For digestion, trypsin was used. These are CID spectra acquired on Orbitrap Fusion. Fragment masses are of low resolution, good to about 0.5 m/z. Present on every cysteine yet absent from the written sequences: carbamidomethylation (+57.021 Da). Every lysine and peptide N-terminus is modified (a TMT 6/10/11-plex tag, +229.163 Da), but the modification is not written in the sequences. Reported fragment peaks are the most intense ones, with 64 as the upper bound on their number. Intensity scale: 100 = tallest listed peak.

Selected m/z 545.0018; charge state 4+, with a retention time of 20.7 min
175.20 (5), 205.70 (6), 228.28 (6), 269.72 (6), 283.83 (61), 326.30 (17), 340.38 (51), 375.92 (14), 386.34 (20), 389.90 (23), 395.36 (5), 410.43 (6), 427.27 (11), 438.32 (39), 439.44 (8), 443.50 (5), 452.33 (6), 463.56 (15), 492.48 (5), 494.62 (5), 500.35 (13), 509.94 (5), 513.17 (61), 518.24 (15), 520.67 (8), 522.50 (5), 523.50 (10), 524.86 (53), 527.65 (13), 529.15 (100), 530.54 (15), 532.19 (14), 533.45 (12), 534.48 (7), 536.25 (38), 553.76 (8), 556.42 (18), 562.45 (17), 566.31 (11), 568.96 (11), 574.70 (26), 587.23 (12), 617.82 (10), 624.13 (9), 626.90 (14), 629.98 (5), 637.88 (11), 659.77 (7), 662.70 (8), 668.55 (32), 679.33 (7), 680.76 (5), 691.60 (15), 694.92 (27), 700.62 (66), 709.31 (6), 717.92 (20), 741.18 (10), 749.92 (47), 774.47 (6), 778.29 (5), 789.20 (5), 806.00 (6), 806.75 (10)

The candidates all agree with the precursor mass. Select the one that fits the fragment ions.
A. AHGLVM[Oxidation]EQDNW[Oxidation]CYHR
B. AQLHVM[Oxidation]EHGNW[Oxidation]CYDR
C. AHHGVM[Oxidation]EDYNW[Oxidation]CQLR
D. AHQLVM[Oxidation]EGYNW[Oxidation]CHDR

AHQLVM[Oxidation]EGYNW[Oxidation]CHDR (D). How many b and y ions match? 9 for A, 15 for B, 8 for C and 27 for D.

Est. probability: 90%
Explained peaks:
mz,ion
700.62,y10^2
283.83,b3^2
340.38,b4^2
749.92,y11^2
438.32,b2
668.55,b14^3
694.92,b10^2
389.90,b5^2
556.42,b8^2
562.45,y8^2
463.56,b6^2
626.90,y9^2
527.65,b7^2
500.35,y11^3
587.23,y4
566.31,b3
637.88,b9^2
427.27,y3
806.75,y12^2
439.44,b2+i
679.33,b4
452.33,y6^2
789.20,y5
778.29,b5
395.36,y5^2
175.20,y1